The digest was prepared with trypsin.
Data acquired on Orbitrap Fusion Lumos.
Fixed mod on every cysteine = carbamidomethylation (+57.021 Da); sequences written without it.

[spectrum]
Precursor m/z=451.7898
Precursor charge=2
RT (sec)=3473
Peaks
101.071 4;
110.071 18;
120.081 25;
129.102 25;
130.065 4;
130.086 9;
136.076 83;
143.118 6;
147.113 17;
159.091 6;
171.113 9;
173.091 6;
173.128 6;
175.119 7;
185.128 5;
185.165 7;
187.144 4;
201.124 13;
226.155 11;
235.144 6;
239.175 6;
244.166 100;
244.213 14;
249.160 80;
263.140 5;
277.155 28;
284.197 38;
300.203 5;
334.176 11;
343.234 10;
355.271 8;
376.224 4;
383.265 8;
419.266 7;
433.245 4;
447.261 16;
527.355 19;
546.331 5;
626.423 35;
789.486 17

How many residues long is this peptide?
A total of 8 residues.

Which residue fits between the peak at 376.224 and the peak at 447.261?
Gap 71.037: alanine (A), residue mass 71.037.

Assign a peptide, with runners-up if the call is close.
{"IYVALVPK": 0.99}

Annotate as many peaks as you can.
244.17	y2+
136.08	Y immonium
249.16	a2+
284.20	int VAL
626.42	y6+
277.16	b2+
129.10	y1-H2O+
527.36	y5+
789.49	y7+
147.11	y1+
447.26	b4+
334.18	int YVA
226.16	y2-H2O+
343.23	y3+
130.09	y1-NH3+
171.11	int VA
383.27	int VALV
419.27	a4+
143.12	int VA-CO
235.14	int YV-CO
185.13	int AL
263.14	int YV
376.22	b3+